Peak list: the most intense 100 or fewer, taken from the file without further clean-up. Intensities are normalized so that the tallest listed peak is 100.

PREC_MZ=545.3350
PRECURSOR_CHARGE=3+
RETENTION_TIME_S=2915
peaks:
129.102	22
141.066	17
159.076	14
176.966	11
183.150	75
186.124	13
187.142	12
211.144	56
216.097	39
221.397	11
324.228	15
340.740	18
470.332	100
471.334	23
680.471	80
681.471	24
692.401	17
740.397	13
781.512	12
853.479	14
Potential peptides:
- SQGKPIELTPLPLLK (confidence 90%)
Theoretical neutral mass: 1632.9814 Da
Mass error: +1.1 ppm
Share of listed intensity explained: 88%
Bond coverage: 6 of 14
Assignments: 129.102 y1-18, 183.150 internal PI-28, 186.124 internal GK, 187.142 y3(2+), 211.144 internal PI, 216.097 b2, 324.228 internal LPL, 340.740 y6(2+), 470.332 y4, 471.334 y4 M+1, 680.471 y6, 681.471 y6 M+1, 740.397 b7, 781.512 y7, 853.479 b8

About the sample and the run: The sample was taken from Xenopus laevis. Cleavage enzyme: trypsin. Instrument for these spectra: Q Exactive Plus.